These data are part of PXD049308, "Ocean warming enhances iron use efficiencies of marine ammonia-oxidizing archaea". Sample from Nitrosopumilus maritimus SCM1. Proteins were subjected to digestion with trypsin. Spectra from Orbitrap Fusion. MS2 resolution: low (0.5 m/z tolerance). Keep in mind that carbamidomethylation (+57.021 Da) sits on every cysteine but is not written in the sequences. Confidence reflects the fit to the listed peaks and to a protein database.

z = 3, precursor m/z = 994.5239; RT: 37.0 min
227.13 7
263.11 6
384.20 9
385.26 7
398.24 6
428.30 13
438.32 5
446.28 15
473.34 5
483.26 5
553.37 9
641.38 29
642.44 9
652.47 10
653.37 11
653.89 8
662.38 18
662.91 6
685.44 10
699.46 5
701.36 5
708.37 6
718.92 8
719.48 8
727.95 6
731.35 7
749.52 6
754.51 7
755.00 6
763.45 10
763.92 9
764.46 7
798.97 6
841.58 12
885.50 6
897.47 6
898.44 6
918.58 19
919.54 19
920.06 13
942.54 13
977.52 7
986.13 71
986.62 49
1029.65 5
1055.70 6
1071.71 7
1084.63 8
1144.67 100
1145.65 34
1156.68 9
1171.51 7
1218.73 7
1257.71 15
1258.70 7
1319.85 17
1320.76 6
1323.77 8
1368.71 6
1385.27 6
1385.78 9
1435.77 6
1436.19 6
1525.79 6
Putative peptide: KGEVQVPEGTNTTLAAQLPEPIFDPTTK (probable, 90%)
PTMs: none
Calculated mass: 2980.5393 Da
Error: +3.5 ppm
Cleavages seen: 9 of 27
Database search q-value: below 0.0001
From protein: Phosphoribosylaminoimidazole-succinocarboxamide synthase (purC, A9A5G9)
Position in protein: 100-127
Species: Nitrosopumilus maritimus
Measured neutral mass: 2980.550 Da
Ion assignments:
- 428.30: y4-H2O
- 446.28: y4
- 641.38: b6
- 642.44: b6 13C
- 662.38: b13-H2O++
- 708.37: y6
- 718.92: b14-H2O++
- 727.95: b14++
- 754.51: b15-H2O++
- 763.45: b15++
- 798.97: b16++
- 918.58: y8
- 1144.67: y10
- 1145.65: y10 13C
- 1257.71: y11
- 1258.70: y11 13C
- 1323.77: b13-H2O
- 1368.71: y12-NH3
- 1385.78: y12
- 1525.79: b15